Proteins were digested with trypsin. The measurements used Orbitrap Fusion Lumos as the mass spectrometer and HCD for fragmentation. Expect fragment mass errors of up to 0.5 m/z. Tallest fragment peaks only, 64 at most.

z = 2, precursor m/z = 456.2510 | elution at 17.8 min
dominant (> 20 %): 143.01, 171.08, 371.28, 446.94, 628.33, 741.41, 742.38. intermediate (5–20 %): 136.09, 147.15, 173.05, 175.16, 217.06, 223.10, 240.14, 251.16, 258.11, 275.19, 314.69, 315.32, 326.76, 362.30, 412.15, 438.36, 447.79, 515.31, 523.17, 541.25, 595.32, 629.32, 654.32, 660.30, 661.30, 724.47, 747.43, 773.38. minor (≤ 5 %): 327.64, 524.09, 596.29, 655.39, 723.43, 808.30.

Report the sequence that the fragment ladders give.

With m/z 456.2510 and charge 2+, the precursor has a neutral mass of 910.487 Da.

For the y series, read from the C-terminus and start from water plus a proton (19.018):
y1 147.15: +128.13 = K/Q
y2 275.19: +128.04 = K/Q
y3 412.15: +136.96 = H
y4 541.25: +129.10 = E
y5 654.32: +113.07 = L/I
y6 741.41: +87.09 = S
Between the last y ion and the whole peptide (MH+): 170.08 = a gap, perhaps A + V, or G + L/I

b ladder, read from the N-terminal end, beginning with a proton (1.007):
b2 171.08: +170.07 = a gap, perhaps A + V, or G + L/I
b3 258.11: +87.03 = S

Together the steps give <gap 170.07>SLEH(K/Q)(K/Q), with each open stretch written as its mass. L is written for L/I.

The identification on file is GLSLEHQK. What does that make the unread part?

The gap of 170.07 is GL, calculated 170.106.
Peptide mass: 910.487 Da (calculated).

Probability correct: 99%
Matched peaks: 143.01 = a2 | 147.15 = y1 | 171.08 = b2 | 240.14 = b3-H2O | 258.11 = b3 | 275.19 = y2 | 362.30 = y6-H2O(2+) | 371.28 = b4 or y6(2+) | 412.15 = y3 | 523.17 = y4-H2O | 541.25 = y4 | 654.32 = y5 | 655.39 = y5 iso1 | 723.43 = y6-H2O | 724.47 = y6-NH3 | 741.41 = y6 | 742.38 = y6 iso1 | 747.43 = b7-H2O